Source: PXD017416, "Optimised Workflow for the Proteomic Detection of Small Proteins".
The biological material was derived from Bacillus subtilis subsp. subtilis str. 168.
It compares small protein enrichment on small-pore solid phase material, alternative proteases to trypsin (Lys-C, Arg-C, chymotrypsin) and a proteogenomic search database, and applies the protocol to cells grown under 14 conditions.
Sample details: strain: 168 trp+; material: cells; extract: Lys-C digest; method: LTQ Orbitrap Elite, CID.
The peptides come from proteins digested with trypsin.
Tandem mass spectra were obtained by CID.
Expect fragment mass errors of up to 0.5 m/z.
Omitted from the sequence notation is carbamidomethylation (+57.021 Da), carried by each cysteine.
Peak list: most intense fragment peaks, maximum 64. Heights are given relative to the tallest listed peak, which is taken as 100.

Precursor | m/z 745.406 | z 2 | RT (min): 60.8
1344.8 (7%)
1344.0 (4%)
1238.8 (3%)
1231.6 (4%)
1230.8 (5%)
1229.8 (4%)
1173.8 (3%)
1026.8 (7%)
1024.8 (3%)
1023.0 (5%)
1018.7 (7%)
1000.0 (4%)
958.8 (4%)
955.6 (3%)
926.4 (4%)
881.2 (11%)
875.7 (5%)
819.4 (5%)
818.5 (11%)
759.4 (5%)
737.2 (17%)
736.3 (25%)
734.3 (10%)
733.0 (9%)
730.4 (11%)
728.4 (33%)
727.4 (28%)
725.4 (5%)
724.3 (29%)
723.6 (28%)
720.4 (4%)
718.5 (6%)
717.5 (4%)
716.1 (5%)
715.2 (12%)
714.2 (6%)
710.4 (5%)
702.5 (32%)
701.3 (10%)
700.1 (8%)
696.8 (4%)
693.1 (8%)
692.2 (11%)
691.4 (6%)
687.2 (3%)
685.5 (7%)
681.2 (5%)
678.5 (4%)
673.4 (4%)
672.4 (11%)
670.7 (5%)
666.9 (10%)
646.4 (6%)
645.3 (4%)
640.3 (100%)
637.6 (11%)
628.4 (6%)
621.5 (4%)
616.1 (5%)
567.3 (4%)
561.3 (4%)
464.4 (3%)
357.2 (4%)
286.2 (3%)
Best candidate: SEAVREPSVAFGIK (0.90)
Modifications: none
Theoretical neutral mass: 1488.7936 Da
Matched intensity: 13%
Bond coverage: 5 of 13
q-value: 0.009
Order not fixed by the main ion series: S1-E2, A3-E6, P7-V9, F11-G12, I13-K14
Interpreted peaks: 464.4 [y4] | 637.6 [y12^2+] | 672.4 [b6] | 673.4 [b6 iso1] | 736.3 [parent-H2O^2+] | 818.5 [y8] | 819.4 [y8 iso1] | 955.6 [b9] | 1230.8 [b12] | 1231.6 [b12 iso1]